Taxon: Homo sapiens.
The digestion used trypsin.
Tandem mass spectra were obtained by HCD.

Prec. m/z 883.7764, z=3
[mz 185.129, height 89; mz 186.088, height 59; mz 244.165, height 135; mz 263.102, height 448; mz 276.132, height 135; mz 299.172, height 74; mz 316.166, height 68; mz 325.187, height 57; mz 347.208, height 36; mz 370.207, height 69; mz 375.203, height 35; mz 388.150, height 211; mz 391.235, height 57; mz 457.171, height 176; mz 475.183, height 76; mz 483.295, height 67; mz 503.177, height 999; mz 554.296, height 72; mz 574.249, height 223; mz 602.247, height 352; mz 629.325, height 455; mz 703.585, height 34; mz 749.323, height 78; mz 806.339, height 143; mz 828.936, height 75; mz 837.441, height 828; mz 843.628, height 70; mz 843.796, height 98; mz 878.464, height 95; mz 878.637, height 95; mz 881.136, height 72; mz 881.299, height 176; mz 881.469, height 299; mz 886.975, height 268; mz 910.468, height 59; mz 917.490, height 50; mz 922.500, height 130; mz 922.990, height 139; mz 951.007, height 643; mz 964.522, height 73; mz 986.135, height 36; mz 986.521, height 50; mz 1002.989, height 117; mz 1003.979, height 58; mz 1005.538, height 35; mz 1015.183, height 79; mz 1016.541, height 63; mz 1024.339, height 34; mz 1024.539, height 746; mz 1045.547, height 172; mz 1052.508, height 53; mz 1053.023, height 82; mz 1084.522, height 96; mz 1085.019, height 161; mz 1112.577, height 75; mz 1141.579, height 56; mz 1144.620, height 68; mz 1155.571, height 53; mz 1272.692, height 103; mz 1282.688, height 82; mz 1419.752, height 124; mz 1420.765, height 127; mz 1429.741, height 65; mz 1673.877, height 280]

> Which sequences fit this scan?
[-17.0265]-QEFDVFGAVPFFAVRAQQPQQEK
P(correct): 99%
Not ruled out: none

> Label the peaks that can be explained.
y5 at 629.33, y9 at 1112.58, y11 +AV at 1282.69, y14 +PFF at 1673.88, y14^2 at 837.44, y15^2 +V at 886.98, y16^2 +A at 922.50, y17^2 +G at 951.01, y18^2 +F at 1024.54, b3 +[-17.0265]-QEF at 388.15, b4 +D at 503.18, b5 +V at 602.25, b7 +FG at 806.34, y14-NH3^2 at 828.94, y15-NH3^2 at 878.46, a4 at 475.18, a5 at 574.25, internal FD at 263.10, internal FGA at 276.13, internal GAVP at 325.19, internal VFGA at 375.20

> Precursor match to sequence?
The error is +1.9 ppm relative to the theoretical m/z of 883.7747.

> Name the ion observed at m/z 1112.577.
At m/z 1112.577 the ion is y9, which denotes the last 9 residues (RAQQPQQEK), charge 1+.

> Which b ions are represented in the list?
b3, b4, b5 and b7.